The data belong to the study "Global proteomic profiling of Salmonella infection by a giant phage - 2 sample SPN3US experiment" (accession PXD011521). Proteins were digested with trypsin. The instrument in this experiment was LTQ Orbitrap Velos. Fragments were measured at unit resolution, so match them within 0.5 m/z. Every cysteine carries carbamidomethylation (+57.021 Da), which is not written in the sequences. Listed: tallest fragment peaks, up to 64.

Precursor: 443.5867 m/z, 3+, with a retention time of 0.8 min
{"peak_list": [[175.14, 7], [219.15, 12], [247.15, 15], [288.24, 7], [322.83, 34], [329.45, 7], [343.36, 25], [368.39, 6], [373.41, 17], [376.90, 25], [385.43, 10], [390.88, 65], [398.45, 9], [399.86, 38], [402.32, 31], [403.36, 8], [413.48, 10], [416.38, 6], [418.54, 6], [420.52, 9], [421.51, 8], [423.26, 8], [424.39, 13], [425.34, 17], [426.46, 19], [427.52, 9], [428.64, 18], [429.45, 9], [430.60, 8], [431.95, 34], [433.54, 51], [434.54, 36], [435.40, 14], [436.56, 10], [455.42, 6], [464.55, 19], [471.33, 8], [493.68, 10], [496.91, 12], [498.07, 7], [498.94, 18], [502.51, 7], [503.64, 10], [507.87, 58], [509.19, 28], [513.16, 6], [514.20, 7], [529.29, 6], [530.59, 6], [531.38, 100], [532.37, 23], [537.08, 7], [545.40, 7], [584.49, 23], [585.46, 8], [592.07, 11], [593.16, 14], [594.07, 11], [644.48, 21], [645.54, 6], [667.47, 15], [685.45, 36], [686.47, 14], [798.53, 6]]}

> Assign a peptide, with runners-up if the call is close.
  KNVELTIENIR: 99%

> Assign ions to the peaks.
  531.38 y4
  390.88 b7-H2O++
  399.86 b7++
  685.45 b6
  322.83 y5++
  402.32 y3
  343.36 b6++
  584.49 b5
  532.37 y4 13C
  644.48 y5
  464.55 b8++
  373.41 y6++
  667.47 b6-H2O
  686.47 b6 13C
  585.46 b5 13C
  471.33 b4
  403.36 y3 13C
  288.24 y2
  175.14 y1
  645.54 y5 13C
  798.53 b7
  455.42 b8-H2O++

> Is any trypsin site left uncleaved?
Yes: after K1 (1 in all).